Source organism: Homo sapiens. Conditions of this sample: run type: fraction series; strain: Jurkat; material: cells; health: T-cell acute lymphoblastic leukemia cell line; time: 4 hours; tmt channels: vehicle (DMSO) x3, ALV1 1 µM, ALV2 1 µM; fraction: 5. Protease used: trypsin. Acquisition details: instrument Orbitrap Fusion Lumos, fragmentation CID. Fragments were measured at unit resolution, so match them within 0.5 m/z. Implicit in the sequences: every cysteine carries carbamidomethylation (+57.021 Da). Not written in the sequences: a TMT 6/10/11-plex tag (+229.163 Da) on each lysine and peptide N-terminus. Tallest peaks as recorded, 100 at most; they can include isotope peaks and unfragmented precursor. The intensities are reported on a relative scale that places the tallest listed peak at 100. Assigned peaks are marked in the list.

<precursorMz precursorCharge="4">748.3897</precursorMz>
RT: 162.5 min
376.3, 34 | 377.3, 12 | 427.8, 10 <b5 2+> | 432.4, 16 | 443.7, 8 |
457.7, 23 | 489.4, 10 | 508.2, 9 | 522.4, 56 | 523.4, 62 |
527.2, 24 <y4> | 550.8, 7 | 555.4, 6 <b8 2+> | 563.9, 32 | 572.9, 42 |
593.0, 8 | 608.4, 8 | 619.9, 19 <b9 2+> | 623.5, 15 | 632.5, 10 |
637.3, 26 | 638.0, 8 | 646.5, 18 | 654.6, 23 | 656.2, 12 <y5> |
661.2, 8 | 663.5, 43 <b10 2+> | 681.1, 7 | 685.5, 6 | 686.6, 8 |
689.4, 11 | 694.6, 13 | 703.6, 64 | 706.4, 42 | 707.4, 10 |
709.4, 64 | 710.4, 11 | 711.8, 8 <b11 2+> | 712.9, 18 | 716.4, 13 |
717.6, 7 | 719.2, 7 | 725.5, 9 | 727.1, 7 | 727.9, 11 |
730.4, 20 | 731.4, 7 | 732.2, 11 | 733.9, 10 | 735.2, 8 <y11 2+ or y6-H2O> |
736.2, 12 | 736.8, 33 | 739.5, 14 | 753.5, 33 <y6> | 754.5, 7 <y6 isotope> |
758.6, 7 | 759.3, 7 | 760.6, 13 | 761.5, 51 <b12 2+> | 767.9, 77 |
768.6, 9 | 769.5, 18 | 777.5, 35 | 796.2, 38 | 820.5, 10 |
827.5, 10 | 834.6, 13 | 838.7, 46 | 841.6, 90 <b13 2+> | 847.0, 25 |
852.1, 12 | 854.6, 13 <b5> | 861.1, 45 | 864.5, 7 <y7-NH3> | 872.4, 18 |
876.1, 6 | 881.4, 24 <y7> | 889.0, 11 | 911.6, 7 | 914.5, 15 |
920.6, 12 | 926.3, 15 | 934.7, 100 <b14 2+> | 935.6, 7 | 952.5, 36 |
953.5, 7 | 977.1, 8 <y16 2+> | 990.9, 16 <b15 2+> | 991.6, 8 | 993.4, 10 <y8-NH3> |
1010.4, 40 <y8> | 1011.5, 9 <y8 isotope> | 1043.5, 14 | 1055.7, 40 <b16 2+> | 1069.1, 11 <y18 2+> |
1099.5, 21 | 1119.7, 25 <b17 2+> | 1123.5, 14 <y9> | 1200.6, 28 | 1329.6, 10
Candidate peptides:
1. RLELLPSAESPVCWLEQPESHQR: 0.99
Monoisotopic mass: 2989.5283 Da
Bonds covered: 14 of 22
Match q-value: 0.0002
Neutral mass: 2989.530 Da